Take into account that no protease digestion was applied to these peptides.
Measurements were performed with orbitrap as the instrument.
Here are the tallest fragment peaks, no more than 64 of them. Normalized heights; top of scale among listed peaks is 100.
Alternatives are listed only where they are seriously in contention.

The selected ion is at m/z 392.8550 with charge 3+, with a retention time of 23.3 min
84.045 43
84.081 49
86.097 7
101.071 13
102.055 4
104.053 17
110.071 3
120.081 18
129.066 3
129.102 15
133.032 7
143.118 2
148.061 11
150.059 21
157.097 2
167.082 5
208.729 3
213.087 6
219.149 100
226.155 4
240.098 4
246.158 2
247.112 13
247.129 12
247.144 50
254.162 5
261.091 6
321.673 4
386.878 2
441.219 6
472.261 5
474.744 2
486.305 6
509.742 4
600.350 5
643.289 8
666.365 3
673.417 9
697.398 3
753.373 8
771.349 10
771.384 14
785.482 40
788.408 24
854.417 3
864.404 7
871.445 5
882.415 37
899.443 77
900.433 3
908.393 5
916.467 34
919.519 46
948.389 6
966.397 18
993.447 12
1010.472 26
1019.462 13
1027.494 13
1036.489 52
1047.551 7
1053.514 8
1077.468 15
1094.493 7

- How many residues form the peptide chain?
  The peptide is 9 residues long.

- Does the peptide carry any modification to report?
  No, none.

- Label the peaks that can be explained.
  84.045 immonium E-H2O, 84.081 immonium K-NH3, 101.071 immonium Q, 102.055 immonium E, 104.053 immonium M, 150.059 y1, 226.155 b2, 247.144 b4-H2O²⁺, 261.091 y2-NH3, 321.673 b5²⁺, 441.219 b7-H2O²⁺, 643.289 int. PREME, 753.373 b6-H2O, 771.349 int. PREMEQ, 771.384 b6, 871.445 a7, 882.415 b7-NH3, 899.443 b7, 1010.472 b8-NH3, 1027.494 b8

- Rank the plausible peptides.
  KPREMEQQM (firm, 99%)

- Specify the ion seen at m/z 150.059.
  m/z 150.059 is identified as y1, representing the last residue (M), charge 1+.

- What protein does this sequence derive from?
  Carnitine O-palmitoyltransferase 1, liver isoform (CPT1A, P50416), residues 355 to 363.

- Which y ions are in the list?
  y1.